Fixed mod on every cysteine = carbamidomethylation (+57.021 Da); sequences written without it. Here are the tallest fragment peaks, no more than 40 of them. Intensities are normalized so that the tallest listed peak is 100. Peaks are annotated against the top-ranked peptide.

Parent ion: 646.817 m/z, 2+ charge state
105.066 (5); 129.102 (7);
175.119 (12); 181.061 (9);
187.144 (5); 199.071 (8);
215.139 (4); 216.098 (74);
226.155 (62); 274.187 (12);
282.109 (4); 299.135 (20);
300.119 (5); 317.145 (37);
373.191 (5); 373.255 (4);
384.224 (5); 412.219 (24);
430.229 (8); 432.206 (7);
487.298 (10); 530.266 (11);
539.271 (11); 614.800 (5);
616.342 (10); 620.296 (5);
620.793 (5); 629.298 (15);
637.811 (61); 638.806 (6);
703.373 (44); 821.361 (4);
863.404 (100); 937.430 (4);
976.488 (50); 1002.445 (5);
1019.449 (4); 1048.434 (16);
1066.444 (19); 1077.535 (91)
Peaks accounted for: 175.119 y1, 274.187 y2, 373.255 y3, 487.298 y4, 616.342 y5, 703.373 y6, 863.404 y7, 432.206 y7++, 976.488 y8, 1077.535 y9, 539.271 y9++, 216.098 b2, 317.145 b3, 430.229 b4, 1019.449 b9, 530.266 y9-H2O++, 199.071 b2-NH3, 299.135 b3-H2O, 300.119 b3-NH3, 412.219 b4-H2O, 637.811 p-H2O++, 187.144 int TL-CO, 215.139 int TL
Match: SQTLCSENVVR
Conf.: secure, 99%
Matched intensity: 77% | Backbone bonds with an ion: 9 of 10 | Neutral mass: 1291.619 Da

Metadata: Sample conditions: run type: standard. Which fragmentation method? HCD. Source: synthetic peptides.